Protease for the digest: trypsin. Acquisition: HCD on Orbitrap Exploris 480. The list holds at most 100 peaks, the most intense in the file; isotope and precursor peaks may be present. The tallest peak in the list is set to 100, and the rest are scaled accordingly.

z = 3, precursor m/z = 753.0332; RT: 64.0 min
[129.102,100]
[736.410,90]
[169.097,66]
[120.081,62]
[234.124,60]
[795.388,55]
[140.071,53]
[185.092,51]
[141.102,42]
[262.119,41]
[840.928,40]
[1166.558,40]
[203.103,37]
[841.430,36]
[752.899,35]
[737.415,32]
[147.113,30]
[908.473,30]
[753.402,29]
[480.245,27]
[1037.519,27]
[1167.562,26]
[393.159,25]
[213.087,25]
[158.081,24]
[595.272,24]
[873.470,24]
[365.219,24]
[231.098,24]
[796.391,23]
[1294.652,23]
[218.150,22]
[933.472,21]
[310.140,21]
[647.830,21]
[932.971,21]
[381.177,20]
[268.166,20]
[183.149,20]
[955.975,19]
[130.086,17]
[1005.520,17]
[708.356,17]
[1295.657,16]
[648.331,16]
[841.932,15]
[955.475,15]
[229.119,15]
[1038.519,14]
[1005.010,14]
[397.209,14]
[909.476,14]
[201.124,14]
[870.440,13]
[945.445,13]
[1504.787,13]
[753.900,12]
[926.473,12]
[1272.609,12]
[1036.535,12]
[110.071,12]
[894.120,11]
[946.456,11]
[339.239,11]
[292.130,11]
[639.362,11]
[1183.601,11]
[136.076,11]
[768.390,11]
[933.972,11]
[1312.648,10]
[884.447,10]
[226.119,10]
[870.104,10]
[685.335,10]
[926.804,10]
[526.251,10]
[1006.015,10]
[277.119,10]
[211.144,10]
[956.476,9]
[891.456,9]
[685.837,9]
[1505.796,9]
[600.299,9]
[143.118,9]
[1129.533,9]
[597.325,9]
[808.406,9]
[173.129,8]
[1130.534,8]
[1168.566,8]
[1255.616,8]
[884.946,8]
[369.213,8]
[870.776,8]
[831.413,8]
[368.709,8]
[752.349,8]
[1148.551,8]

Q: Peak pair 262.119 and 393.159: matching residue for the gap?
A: They sit 131.040 apart, and that matches methionine (M) (residue mass 131.040).

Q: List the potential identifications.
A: NFMPSPGTIEFYHPPGGPGVR (99%)

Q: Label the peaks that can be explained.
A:
mz,ion
110.071,imm H
120.081,imm F
136.076,imm Y
234.124,a2
262.119,b2
368.709,y8²⁺
369.213,internal-PGTI
393.159,b3
639.362,y7
736.410,y8
737.415,y8 iso1
840.928,y16²⁺
841.430,y16²⁺ iso1
841.932,y16²⁺ iso2
873.470,y9
884.447,y17²⁺
884.946,y17²⁺ iso1
932.971,y18²⁺
933.472,y18²⁺ iso1
933.972,y18²⁺ iso2
945.445,b9
946.456,b9 iso1
1036.535,y10
1183.601,y11
1312.648,y12
Apparently also in the isolation window: ETPAVEENKVEFEPIKEEISIDDFAK/4 at m/z 752.38, with y1 147.113, y2 218.150, b2 231.098, y3 365.219, y4 480.245, y5 595.272, y6 708.356, y7 795.388, y8 908.473, y9 1037.519, y10 1166.558, y11 1294.652, y13 1504.787